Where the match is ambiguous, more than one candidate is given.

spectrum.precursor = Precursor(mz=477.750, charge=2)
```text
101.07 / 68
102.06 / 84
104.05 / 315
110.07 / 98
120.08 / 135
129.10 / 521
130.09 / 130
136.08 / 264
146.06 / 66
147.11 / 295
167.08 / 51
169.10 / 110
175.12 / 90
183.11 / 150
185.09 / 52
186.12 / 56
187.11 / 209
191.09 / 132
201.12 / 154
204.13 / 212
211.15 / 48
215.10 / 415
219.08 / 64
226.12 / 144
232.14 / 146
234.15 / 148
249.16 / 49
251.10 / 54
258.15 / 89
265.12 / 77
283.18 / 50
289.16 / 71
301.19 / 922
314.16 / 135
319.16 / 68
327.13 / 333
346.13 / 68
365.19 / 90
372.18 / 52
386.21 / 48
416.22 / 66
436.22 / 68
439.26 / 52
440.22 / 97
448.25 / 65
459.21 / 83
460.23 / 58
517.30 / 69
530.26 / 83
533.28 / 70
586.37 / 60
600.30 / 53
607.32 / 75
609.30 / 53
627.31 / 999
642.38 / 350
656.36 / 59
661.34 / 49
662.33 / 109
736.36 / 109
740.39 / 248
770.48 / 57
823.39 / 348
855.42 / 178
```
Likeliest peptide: VDLPNDPGK, very strong, 99%
PTMs: none | Matched intensity: 51% | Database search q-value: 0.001 | Observed mass: 953.485 Da | Residues the ladder does not order: N5-D6
Ion assignments: [(627.31, "y6"), (301.19, "y3"), (129.10, "y1-H2O"), (215.10, "b2"), (327.13, "PND internal"), (147.11, "y1"), (740.39, "y7"), (204.13, "y2"), (187.11, "a2"), (855.42, "y8"), (314.16, "y6²⁺"), (130.09, "y1-NH3"), (440.22, "DLPN internal"), (530.26, "y5"), (186.12, "y2-H2O"), (609.30, "y6-H2O"), (283.18, "y3-H2O"), (211.15, "LP internal")]

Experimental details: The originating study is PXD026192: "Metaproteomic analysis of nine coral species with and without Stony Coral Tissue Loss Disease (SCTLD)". Metaproteomic survey of the coral holobiont in nine reef-building coral species sampled as apparently healthy colonies or colonies with Stony Coral Tissue Loss Disease (SCTLD), to find molecular traits of disease progression shared across species. The runs here cover six species. Recorded for this sample: organism: Diploria labyrinthiformis; material: coral nubbin (tissue with skeleton). Digestion: trypsin. The instrument was Orbitrap Fusion Lumos.